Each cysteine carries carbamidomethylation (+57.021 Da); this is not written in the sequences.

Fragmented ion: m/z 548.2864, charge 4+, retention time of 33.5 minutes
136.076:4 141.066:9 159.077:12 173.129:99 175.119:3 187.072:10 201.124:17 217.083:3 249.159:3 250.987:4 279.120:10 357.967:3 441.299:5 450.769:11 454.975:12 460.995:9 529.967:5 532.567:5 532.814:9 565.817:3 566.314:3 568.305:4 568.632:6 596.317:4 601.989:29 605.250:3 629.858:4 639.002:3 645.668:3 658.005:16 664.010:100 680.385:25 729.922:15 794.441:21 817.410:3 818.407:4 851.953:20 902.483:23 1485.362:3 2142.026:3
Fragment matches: {"175.119": "y1", "450.769": "y7^2", "565.817": "y9^2", "629.858": "y10^2", "680.385": "y11^2", "729.922": "y12^2", "794.441": "y13^2", "529.967": "y13^3", "851.953": "y14^2", "568.305": "y14^3", "902.483": "y15^2", "601.989": "y15^3", "664.010": "y17^3", "201.124": "b2", "173.129": "a2", "159.077": "GE-CO internal", "187.072": "GE internal", "217.083": "TD internal", "566.314": "y9^2 iso1"}
Peptide call: SIGETDEVTKTEDRELVLR [99%]
Error: -0.5 ppm | Share of listed intensity explained: 77% | Protein's organism: Homo sapiens | Neutral mass: 2189.116 Da | Order not shown by the fragments: S1-I2, G3-E4, T11-E12, D13-L18

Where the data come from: The sample under study is from Homo sapiens. MS/MS fragmentation: HCD.